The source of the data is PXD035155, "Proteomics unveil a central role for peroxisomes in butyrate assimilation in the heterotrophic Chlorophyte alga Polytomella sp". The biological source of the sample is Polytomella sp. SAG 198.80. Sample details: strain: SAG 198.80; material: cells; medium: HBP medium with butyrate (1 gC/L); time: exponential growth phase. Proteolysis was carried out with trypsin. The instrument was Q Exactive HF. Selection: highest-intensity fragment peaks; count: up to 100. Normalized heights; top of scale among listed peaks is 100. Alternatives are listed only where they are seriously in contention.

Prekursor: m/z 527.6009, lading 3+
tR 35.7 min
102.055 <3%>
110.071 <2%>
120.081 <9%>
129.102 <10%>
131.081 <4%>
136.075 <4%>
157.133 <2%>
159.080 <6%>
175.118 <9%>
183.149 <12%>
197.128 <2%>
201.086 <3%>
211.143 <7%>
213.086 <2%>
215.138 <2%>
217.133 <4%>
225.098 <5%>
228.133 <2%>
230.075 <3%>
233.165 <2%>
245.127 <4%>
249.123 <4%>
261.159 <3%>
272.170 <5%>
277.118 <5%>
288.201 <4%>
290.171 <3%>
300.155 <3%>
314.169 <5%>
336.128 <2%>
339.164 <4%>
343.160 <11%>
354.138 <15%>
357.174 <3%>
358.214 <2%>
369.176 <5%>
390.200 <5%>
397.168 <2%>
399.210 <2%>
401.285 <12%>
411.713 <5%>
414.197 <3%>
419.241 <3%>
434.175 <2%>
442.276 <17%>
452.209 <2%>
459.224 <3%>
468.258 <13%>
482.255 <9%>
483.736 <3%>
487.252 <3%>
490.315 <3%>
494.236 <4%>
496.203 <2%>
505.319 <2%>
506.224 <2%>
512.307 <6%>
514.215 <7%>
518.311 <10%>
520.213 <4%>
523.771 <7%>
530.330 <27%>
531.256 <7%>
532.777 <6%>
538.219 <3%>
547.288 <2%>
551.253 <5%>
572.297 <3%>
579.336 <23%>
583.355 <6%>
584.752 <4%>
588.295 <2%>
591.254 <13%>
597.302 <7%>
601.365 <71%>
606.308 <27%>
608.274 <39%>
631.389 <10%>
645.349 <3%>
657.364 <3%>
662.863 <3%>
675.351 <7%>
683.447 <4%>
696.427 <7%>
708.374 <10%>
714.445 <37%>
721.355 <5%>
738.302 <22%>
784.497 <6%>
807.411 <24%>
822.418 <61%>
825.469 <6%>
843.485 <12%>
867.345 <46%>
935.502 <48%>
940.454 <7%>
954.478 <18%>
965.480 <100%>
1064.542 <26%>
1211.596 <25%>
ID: SHEPSAEELAELIR 99%
Matched intensity: 31% | Backbone bonds with an ion: 10 of 13 | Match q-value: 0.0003 | Measured neutral mass: 1579.781 Da
Peak labels: y1 +R = 175.118; y2 +I = 288.201; y3 +L = 401.285; y4 +E = 530.330; y5 +A = 601.365; y6 +L = 714.445; y7 +E = 843.485; b2 +SH = 225.098; b3 +E = 354.138; b5 +PS = 538.219; b7 +AE = 738.302; b8 +E = 867.345; b8++ = 434.175; y5-H2O = 583.355; y6-H2O = 696.427; y7-H2O = 825.469; b3-H2O = 336.128; b5-H2O = 520.213; b6-H2O = 591.254; ELA internal = 314.169; PSAEE internal = 514.215; Imm-E = 102.055; Imm-H = 110.071